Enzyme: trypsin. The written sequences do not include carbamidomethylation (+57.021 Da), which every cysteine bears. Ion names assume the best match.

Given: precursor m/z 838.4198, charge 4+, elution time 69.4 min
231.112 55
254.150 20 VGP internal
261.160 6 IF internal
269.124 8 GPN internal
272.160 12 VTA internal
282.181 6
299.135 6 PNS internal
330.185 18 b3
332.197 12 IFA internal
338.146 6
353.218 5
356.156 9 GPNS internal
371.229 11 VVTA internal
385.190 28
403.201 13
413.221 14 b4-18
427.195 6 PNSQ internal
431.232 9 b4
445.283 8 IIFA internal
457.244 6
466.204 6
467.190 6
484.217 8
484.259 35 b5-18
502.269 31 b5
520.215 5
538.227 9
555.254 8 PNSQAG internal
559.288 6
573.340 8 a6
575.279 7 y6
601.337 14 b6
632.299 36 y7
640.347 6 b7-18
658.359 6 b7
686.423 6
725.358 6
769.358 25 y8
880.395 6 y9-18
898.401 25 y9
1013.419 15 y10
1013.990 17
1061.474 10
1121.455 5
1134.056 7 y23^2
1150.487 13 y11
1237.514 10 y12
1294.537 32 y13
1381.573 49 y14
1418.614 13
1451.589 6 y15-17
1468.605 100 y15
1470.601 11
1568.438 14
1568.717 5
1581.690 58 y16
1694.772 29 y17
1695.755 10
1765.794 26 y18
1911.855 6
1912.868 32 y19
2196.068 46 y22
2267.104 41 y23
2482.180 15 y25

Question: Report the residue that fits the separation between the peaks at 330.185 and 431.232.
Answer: The observed gap, 101.047, agrees with the residue mass of threonine (T), 101.048.

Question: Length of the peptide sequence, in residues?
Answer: 34 residues long.

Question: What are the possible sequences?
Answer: {"MVVTAVGPNSQAGIIFALLSSGSHDEHGGGGQEK": "99%"}

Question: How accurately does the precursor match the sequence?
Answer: Against the calculated m/z of 838.4163, the error is +4.2 ppm.